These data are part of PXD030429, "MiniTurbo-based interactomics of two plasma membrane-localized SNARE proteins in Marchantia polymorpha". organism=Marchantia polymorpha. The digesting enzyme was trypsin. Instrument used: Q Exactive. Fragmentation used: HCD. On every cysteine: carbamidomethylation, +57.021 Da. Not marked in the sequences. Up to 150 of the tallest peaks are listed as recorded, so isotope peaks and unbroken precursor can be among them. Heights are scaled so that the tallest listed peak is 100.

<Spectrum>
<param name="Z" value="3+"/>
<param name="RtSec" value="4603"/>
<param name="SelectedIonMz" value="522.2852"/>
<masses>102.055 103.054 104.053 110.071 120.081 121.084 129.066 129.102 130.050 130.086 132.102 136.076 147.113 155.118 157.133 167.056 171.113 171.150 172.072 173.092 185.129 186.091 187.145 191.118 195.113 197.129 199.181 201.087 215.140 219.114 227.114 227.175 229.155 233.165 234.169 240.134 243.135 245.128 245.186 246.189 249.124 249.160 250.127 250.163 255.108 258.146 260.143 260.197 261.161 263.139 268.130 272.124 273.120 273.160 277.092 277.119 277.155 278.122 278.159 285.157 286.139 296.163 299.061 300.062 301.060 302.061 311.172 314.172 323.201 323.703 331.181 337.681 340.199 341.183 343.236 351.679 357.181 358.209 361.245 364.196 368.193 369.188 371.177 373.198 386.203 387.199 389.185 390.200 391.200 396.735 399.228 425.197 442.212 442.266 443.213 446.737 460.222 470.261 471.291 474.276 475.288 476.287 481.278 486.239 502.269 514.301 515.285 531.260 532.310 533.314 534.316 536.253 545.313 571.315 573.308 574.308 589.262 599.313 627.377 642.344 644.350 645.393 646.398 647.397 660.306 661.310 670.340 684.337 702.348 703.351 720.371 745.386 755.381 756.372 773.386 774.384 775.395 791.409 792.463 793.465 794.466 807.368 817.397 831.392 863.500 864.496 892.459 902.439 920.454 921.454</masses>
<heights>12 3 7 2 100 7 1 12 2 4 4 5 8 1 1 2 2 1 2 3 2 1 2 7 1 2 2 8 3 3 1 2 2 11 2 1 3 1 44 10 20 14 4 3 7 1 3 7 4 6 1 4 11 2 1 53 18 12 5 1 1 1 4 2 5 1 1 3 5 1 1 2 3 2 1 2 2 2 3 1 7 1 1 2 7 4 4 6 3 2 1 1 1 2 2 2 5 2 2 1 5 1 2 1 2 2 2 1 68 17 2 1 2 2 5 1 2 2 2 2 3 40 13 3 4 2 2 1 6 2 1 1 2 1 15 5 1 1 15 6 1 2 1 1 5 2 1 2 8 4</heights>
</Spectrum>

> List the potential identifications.
MKEIAEAFLGNTIK, 99%

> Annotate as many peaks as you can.
102.055 -> Imm-E, 104.053 -> Imm-M, 120.081 -> Imm-F, 121.084 -> Imm-F isotope, 129.102 -> y1-H2O, 130.086 -> y1-NH3, 147.113 -> y1, 157.133 -> internal IA-CO, 171.113 -> internal LG, 172.072 -> internal GN, 173.092 -> internal AE-CO, 185.129 -> internal IA, 186.091 -> b3-H2O++, 187.145 -> internal TI-CO, 191.118 -> internal AF-CO, 197.129 -> internal TI-H2O, 201.087 -> internal AE, 215.140 -> internal TI, 219.114 -> internal AF, 233.165 -> internal FL-CO, 234.169 -> internal FL-CO isotope, 243.135 -> internal EI, 255.108 -> internal GNT-H2O, 258.146 -> y5-NH3++, 260.143 -> b2, 260.197 -> y2, 261.161 -> internal FL, 272.124 -> internal AEA, 273.120 -> internal GNT, 285.157 -> internal LGN, 296.163 -> internal EIA-H2O, 314.172 -> internal EIA, 323.201 -> y6++, 323.703 -> y6++ isotope, 343.236 -> y3-H2O, 351.679 -> b6++, 361.245 -> y3, 371.177 -> b3-H2O, 386.203 -> internal LGNT, 387.199 -> b7++, 389.185 -> b3, 396.735 -> y7++, 442.266 -> internal KEIA, 443.213 -> internal EIAE, 474.276 -> a4, 475.288 -> y4, 476.287 -> y4 isotope, 502.269 -> b4, 514.301 -> y5-H2O, 515.285 -> y5-NH3, 532.310 -> y5, 533.314 -> y5 isotope, 534.316 -> y5 2nd isotope, 545.313 -> a5, 573.308 -> b5, 574.308 -> b5 isotope, 627.377 -> y6-H2O, 644.350 -> y12-H2O++, 645.393 -> y6, 646.398 -> y6 isotope, 647.397 -> y6 2nd isotope, 684.337 -> b6-H2O, 702.348 -> b6, 703.351 -> b6 isotope, 755.381 -> b7-H2O, 773.386 -> b7, 774.384 -> b7 isotope, 792.463 -> y7, 793.465 -> y7 isotope, 794.466 -> y7 2nd isotope, 863.500 -> y8, 864.496 -> y8 isotope, 892.459 -> a8, 902.439 -> b8-H2O, 920.454 -> b8, 921.454 -> b8 isotope

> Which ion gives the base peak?
The annotation at m/z 120.081 is Imm-F, which stands for the immonium ion of phenylalanine.

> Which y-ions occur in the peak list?
y1, y2, y3, y4, y5, y6, y7 and y8.